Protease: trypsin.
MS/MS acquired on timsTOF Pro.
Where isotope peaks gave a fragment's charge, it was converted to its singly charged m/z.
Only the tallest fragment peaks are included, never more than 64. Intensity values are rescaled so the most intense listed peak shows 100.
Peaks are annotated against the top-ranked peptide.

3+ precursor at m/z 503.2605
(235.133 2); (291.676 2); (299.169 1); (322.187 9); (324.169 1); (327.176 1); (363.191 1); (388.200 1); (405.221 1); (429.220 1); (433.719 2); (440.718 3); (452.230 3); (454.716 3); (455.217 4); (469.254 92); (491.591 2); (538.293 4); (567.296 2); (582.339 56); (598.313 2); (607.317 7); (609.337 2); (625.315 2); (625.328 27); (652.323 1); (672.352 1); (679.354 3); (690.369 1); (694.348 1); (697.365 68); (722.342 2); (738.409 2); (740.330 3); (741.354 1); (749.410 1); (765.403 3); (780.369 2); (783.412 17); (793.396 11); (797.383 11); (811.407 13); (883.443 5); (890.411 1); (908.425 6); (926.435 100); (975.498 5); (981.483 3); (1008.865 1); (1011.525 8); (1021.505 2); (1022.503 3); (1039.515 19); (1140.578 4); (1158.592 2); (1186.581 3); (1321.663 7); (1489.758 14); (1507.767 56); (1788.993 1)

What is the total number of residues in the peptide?
11 residues.

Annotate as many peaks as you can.
322.187 y2 | 469.254 y3 | 235.133 y3 2+ | 582.339 y4 | 291.676 y4 2+ | 697.365 y5 | 883.443 y6 | 1321.663 y9 | 324.169 b3 | 538.293 b4 | 625.328 b5 | 811.407 b6 | 926.435 b7 | 1039.515 b8 | 1186.581 b9 | 452.230 y3-NH3 | 679.354 y5-H2O | 607.317 b5-H2O | 793.396 b6-H2O | 908.425 b7-H2O | 454.716 b7-H2O 2+ | 1021.505 b8-H2O | 783.412 a6 | 1011.525 a8 | 1158.592 a9 | 1507.767 precursor

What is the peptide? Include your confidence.
SVHK(hib)SWDIFFR (good)

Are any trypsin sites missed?
Count: 0.